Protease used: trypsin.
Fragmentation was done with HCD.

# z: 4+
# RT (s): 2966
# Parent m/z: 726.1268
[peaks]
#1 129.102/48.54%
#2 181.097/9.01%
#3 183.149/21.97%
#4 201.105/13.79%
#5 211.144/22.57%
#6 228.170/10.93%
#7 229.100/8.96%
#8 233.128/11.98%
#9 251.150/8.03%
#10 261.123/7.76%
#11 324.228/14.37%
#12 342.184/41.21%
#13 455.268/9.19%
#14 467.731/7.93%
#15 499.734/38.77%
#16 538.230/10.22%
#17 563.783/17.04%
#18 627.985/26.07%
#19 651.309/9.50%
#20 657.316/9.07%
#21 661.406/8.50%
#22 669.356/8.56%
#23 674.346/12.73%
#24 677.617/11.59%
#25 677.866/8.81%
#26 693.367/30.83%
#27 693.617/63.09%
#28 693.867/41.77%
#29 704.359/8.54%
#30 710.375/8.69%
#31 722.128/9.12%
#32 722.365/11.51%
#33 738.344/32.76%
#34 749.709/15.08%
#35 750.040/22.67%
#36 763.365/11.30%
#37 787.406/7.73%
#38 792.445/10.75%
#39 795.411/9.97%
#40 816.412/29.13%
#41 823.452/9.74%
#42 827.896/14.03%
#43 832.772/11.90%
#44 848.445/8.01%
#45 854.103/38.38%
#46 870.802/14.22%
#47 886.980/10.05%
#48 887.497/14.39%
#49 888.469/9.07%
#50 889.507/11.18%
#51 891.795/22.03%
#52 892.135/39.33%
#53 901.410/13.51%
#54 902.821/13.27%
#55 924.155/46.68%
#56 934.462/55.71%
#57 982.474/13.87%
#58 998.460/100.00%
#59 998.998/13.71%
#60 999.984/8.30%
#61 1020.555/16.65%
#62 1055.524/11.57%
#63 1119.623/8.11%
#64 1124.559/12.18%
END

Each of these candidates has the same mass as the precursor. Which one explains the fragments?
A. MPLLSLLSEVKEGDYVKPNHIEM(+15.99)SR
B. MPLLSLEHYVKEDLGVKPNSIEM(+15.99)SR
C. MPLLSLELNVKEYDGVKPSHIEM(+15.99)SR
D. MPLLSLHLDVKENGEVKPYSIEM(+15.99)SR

Which one? D, MPLLSLHLDVKENGEVKPYSIEM(+15.99)SR. In terms of matched b and y ions, the counts are 11 for A, 12 for B, 11 for C and 25 for D.

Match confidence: 0.99
Marked peaks: 183.149 is int. PL-CO, 201.105 is a2, 211.144 is int. PL, 228.170 is int. VK, 229.100 is b2, 233.128 is int. PY-CO, 251.150 is int. LH, 261.123 is int. PY, 324.228 is int. PLL, 342.184 is b3, 455.268 is b4, 499.734 is y8++, 538.230 is y4, 563.783 is y9++, 627.985 is y16+++, 651.309 is y5, 661.406 is int. PLLSLH, 674.346 is y6-CH4SO, 693.367 is y24++++, 693.617 is y24++++ iso1, 693.867 is y24++++ iso2, 738.344 is y6, 749.709 is y19+++, 750.040 is y19+++ iso1, 763.365 is y13++, 787.406 is y20+++, 792.445 is b7, 816.412 is y21+++, 827.896 is y14++, 854.103 is y22+++, 888.469 is b16++, 891.795 is y23+++, 892.135 is y23+++ iso1, 901.410 is y7, 924.155 is y24+++, 934.462 is y8-CH4SO, 998.460 is y8, 998.998 is y17++, 1020.555 is b9, 1055.524 is y18++, 1119.623 is b10